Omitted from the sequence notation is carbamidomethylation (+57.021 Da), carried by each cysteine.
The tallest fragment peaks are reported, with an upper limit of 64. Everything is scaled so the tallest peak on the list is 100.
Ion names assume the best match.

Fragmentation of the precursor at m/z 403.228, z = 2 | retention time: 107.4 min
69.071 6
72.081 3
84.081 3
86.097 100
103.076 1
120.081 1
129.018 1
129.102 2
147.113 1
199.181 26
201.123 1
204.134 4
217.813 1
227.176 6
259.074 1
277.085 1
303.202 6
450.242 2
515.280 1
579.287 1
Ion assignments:
72.08: immonium V
84.08: immonium K-NH3
86.10: immonium L/I
129.10: y1-H2O
147.11: y1
199.18: a2
227.18: b2
259.07: internal EM[Oxidation]-H2O
277.09: internal EM[Oxidation]
303.20: y3
450.24: y4
515.28: y5-CH4SO
579.29: y5
Candidate sequences:
- ILEM[Oxidation]GVK [0.95]
Calculated mass: 804.4415 Da | Explained intensity: 90% | Backbone bonds with an ion: 4 of 6 | Measured neutral mass: 804.441 Da | Order not fixed by the main ion series: G5-V6

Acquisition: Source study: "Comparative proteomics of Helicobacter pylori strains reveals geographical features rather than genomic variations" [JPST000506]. Sample conditions: organism: Helicobacter pylori. Proteins were digested with trypsin.